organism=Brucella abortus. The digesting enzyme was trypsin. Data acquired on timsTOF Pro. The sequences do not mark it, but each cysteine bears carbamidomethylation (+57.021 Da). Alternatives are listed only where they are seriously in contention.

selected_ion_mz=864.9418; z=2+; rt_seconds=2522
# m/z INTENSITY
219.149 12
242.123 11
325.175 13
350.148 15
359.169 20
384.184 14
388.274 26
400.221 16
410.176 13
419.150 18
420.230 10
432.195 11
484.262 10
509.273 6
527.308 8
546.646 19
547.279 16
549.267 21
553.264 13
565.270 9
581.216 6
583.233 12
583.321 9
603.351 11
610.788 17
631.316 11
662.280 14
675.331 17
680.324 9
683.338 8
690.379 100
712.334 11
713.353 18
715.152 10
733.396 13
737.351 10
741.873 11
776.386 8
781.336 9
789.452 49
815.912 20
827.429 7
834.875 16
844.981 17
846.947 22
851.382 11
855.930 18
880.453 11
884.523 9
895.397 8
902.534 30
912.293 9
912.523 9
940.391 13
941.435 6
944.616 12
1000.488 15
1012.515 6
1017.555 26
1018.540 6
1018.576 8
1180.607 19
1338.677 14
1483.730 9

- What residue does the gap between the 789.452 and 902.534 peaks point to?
  A gap of 113.082 fits leucine or isoleucine (L/I), residue mass 113.084.

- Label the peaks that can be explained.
  y5 603.35
y6 690.38
y7 789.45
y8 902.53
y9 1017.56
y9^2 509.27
y10 1180.61
y12 1338.68
y13^2 713.35
y14^2 741.87
b6 549.27
b7 712.33
y8-H2O 884.52
a2 219.15
precursor-H2O^2 855.93

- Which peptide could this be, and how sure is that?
  VFGSGTYDLVSDTLVR
Certainty: confident, 99%

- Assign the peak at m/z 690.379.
  That's y6 at m/z 690.379, in other words the last 6 residues (SDTLVR), charge 1+.